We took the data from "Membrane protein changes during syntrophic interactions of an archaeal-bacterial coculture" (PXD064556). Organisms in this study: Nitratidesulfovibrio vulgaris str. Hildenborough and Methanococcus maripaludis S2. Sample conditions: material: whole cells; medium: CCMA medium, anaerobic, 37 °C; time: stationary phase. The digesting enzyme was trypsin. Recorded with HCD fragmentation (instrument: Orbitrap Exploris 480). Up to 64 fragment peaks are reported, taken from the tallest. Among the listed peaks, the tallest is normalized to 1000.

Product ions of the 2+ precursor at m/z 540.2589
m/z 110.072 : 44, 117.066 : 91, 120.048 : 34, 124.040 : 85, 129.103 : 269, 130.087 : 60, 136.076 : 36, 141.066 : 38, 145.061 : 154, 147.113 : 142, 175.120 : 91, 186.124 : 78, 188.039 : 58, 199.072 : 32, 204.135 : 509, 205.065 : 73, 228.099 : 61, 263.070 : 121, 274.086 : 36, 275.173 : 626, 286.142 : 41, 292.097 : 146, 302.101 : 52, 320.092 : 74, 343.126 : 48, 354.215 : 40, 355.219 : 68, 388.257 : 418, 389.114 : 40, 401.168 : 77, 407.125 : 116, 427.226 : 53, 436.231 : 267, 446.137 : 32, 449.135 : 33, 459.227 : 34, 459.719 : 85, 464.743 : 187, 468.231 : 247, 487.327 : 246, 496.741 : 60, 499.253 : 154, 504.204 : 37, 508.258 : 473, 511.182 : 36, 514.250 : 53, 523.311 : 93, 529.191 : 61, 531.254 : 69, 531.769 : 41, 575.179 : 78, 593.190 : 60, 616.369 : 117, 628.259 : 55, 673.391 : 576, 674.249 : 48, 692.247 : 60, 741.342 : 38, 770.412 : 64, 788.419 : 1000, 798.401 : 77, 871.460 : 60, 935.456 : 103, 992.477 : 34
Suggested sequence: SGM(ox)DGEVLAGK, probability 99%
Molecular formula: C43H74N12O18S
Theoretical neutral mass: 1078.4965 Da
Share of listed intensity explained: 87%
Protein: GAF domain protein (DVU_0566, Q72EL2)
Protein's organism: Nitratidesulfovibrio vulgaris
Stretches of unproven order: none
What each peak is: 117.07 (a(2)); 129.10 (y(1)-H2O); 130.09 (y(1)-NH3); 145.06 (b(2)); 147.11 (y(1)); 186.12 (y(2)-H2O); 204.14 (y(2)); 205.07 (internal GM(ox)); 228.10 (b(3)-CH4SO); 263.07 (internal M(ox)D); 274.09 (b(3)-H2O); 275.17 (y(3)); 286.14 (internal GEV); 292.10 (b(3)); 302.10 (internal DGE); 320.09 (internal GM(ox)D); 343.13 (b(4)-CH4SO); 388.26 (y(4)); 389.11 (b(4)-H2O); 401.17 (internal DGEV); 407.13 (b(4)); 436.23 (y(9)-CH4SO(2+)); 446.14 (b(5)-H2O); 449.14 (internal M(ox)DGE); 459.23 (y(9)-H2O(2+)); 459.72 (y(9)-NH3(2+)); 464.74 (y(10)-CH4SO(2+)); 468.23 (y(9)(2+)); 487.33 (y(5)); 496.74 (y(10)(2+)); 508.26 (parent-CH4SO(2+)); 529.19 (b(6)-CH4SO); 531.25 (parent-H2O(2+)); 575.18 (b(6)-H2O); 593.19 (b(6)); 616.37 (y(6)); 628.26 (b(7)-CH4SO); 673.39 (y(7)); 674.25 (b(7)-H2O); 741.34 (b(8)-CH4SO); 770.41 (y(8)-H2O); 788.42 (y(8)); 871.46 (y(9)-CH4SO); 935.46 (y(9)); 992.48 (y(10))